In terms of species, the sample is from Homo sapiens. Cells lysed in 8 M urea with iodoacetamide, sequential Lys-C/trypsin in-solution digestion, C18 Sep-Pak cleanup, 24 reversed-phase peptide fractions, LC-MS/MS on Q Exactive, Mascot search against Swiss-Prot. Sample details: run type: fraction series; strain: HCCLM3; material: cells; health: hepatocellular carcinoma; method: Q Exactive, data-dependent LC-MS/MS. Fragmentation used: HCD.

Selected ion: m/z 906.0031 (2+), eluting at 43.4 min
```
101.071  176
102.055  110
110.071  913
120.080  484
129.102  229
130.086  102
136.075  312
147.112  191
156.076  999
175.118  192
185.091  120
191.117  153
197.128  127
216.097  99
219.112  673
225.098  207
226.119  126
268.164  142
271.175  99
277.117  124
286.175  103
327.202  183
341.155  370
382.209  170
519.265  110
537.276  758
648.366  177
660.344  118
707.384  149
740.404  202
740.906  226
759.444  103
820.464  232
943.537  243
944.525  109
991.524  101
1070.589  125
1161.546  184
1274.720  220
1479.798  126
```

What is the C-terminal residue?
Histidine, H.

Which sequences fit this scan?
* FALPSPQHILGLPVGQH [0.99]

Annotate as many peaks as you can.
156.076 y1, 110.071 H immonium, 537.276 y5, 219.112 b2, 120.080 F immonium, 341.155 y3, 820.464 y8, 740.906 y14²⁺ M+1, 1274.720 b12, 740.404 y14²⁺, 648.366 y12²⁺, 101.071 Q immonium, 382.209 internal-PVGQ, 191.117 a2, 707.384 y7, 268.164 internal-GLP, 197.128 internal-PV, 1479.798 y14, 226.119 internal-PQ, 185.091 internal-PS, 660.344 internal-PSPQHI, 991.524 b9

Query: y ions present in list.
y1, y3, y5, y7, y8, y12 and y14.

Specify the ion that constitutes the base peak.
The identity of the m/z 156.076 peak is y1: the last residue (H), charge 1+.

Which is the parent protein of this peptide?
NADH-cytochrome b5 reductase 3 (CYB5R3, P00387), residues 62 to 78.

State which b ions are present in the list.
b2, b9 and b12.